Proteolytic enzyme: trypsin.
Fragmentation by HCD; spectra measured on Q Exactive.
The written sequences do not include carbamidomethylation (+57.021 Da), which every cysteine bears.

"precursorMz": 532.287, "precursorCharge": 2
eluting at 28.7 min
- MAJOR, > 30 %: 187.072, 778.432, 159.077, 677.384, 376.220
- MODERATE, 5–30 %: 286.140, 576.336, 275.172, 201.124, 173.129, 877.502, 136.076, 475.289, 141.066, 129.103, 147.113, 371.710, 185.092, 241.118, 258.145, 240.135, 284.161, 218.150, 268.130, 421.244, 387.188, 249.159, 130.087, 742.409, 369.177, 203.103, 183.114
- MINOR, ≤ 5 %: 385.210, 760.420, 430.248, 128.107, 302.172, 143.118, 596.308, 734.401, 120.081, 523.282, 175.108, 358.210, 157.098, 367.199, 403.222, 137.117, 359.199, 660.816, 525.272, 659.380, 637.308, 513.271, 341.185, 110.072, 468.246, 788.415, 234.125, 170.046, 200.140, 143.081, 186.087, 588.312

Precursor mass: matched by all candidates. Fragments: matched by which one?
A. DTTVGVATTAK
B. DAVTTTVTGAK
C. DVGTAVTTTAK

Candidate B, DAVTTTVTGAK.

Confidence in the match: almost certain, 99%
Annotation:
- y1-H2O, 129.103
- y1-NH3, 130.087
- y1, 147.113
- a2, 159.077
- int. TT-CO, 175.108
- int. TT-H2O, 185.092
- b2, 187.072
- y2-H2O, 200.140
- y2-NH3, 201.124
- int. TT, 203.103
- y2, 218.150
- a3, 258.145
- b3-H2O, 268.130
- y3, 275.172
- int. VTT-H2O, 284.161
- b3, 286.140
- int. VTT, 302.172
- y4-H2O, 358.210
- b4-H2O, 369.177
- y4, 376.220
- b4, 387.188
- int. VTTT, 403.222
- y9-H2O++, 430.248
- y5, 475.289
- prec-H2O++, 523.282
- y6, 576.336
- y7-H2O, 659.380
- y7, 677.384
- y8-H2O, 760.420
- y8, 778.432
- y9, 877.502